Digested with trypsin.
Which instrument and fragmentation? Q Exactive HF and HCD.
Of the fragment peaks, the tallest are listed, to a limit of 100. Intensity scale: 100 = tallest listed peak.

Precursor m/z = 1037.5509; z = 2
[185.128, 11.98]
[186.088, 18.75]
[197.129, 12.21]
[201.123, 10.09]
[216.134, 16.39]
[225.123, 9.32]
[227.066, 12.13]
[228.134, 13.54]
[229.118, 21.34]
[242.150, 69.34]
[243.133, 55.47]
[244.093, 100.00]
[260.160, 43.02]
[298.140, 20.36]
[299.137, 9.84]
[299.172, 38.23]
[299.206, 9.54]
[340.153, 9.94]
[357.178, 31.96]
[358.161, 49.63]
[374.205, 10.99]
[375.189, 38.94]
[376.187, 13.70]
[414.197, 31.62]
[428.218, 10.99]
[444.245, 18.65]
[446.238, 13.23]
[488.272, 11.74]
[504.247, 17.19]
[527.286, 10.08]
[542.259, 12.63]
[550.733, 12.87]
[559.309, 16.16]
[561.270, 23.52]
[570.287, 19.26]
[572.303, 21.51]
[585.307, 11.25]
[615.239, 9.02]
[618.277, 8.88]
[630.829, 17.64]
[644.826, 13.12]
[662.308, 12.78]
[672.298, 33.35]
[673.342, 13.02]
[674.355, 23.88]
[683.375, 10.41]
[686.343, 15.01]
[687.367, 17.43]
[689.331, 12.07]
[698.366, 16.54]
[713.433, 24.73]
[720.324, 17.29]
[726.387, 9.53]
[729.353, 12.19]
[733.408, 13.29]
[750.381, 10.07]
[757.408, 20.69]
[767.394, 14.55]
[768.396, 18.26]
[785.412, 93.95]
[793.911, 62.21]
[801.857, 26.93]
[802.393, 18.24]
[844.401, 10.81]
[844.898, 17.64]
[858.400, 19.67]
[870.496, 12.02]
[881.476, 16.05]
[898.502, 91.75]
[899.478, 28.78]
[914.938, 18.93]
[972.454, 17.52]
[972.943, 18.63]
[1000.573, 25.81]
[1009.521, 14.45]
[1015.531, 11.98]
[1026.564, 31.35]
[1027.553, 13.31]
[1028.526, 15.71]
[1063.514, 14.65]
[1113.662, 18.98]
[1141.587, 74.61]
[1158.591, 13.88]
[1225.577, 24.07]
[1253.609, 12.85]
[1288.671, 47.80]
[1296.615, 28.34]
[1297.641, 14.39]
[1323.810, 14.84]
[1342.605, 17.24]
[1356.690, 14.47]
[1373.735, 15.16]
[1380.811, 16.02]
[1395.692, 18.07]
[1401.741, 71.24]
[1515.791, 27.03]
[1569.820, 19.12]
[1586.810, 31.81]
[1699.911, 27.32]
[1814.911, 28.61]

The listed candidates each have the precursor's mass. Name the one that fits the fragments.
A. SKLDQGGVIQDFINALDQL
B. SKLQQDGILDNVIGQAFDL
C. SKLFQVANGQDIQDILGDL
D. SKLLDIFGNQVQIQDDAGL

Selected: A, SKLDQGGVIQDFINALDQL.

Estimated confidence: confident, 99%
Matched peaks: 244.093 -> internal DQ | 785.412 -> b8 | 898.502 -> b9 | 1141.587 -> b11 | 1401.741 -> b13 | 242.150 -> y2-H2O | 793.911 -> b15++ | 243.133 -> y2-NH3 | 358.161 -> y3-NH3 | 1288.671 -> b12 | 260.160 -> y2 | 375.189 -> y3 | 299.172 -> internal INA | 357.178 -> y3-H2O | 1586.810 -> b15 | 414.197 -> internal LDQG | 1026.564 -> b10 | 1814.911 -> b17 | 1699.911 -> b16 | 1515.791 -> b14 | 572.303 -> b5 | 229.118 -> internal LD | 1569.820 -> b15-NH3 | 186.088 -> internal QG | 444.245 -> b4 | 768.396 -> b8-NH3 | 504.247 -> internal IQDF | 216.134 -> b2 | 559.309 -> y5 | 881.476 -> b9-NH3 | 1028.526 -> parent-H2O++ | 1373.735 -> a13 | 686.343 -> b7 | 767.394 -> b8-H2O | 1009.521 -> b10-NH3 | 1158.591 -> y10-H2O | 376.187 -> internal DFI | 228.134 -> internal IN | 446.238 -> internal FINA | 644.826 -> b12++ | 673.342 -> y6 | 185.128 -> internal AL | 488.272 -> y4 | 201.123 -> internal LD-CO